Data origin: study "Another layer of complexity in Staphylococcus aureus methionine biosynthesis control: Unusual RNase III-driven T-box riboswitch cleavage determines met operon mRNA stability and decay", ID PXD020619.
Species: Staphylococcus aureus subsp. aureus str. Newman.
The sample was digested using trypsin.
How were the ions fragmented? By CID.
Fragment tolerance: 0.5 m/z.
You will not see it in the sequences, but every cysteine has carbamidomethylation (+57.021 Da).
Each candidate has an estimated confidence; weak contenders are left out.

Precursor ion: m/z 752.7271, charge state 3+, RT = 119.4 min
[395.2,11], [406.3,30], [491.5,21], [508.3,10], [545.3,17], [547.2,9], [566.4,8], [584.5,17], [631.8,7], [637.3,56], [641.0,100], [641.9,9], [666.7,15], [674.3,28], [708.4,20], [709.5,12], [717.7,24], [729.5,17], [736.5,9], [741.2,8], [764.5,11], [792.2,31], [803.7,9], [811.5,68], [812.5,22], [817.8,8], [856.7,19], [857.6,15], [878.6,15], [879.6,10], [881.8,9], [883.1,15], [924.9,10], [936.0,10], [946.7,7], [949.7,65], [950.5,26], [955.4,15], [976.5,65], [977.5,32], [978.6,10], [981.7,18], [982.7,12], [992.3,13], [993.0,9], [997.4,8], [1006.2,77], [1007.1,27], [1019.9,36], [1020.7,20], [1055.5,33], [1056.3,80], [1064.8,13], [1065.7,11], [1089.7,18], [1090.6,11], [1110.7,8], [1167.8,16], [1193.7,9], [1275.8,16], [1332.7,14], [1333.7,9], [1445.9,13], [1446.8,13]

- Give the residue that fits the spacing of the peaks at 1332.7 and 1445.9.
  Here the gap is 113.2, a match for leucine or isoleucine (L/I) with its residue mass of 113.1.

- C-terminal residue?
  The residue is lysine (K).

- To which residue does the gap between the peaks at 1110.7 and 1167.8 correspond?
  The observed gap, 57.1, agrees with the residue mass of glycine (G), 57.0.

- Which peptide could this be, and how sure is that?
    AFEFRLPDIGEGIHEGEIVK (prob. 99%)

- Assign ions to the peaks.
  641.0: y12^2, 1006.2: b18^2, 811.5: y7, 949.7: b17^2, 976.5: b8, 637.3: y17^3, 1019.9: y18^2, 1055.5: b19^2, 977.5: b8 13C, 792.2: b14^2, 406.3: y7^2, 674.3: y6 or y18-18^3, 812.5: y7 13C, 491.5: y9^2, 856.7: b15^2, 981.7: y9, 1089.7: b9, 584.5: y11^2, 545.3: y5 or b9^2, 1275.8: b11, 1167.8: y11, 955.4: y17^2, 1332.7: b12, 1445.9: b13, 1446.8: b13 13C, 982.7: y9 13C, 764.5: b6, 1090.6: b9 13C, 736.5: a6, 803.7: y15^2, 881.8: y16^2, 1333.7: b12 13C, 1110.7: y10

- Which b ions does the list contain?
  b6, b8, b9, b11, b12, b13, b14, b15, b17, b18 and b19.

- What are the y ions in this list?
  y7, y9, y10, y11, y12, y15, y16, y17 and y18.

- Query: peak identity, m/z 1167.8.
  Identity of m/z 1167.8: y11 - the last 11 residues (GEGIHEGEIVK), charge 1+.

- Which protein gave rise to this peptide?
  Dihydrolipoyllysine-residue acetyltransferase component of pyruvate dehydrogenase complex (pdhC, Q59821), residues 2 to 21; number of other genes with the same peptide: 1.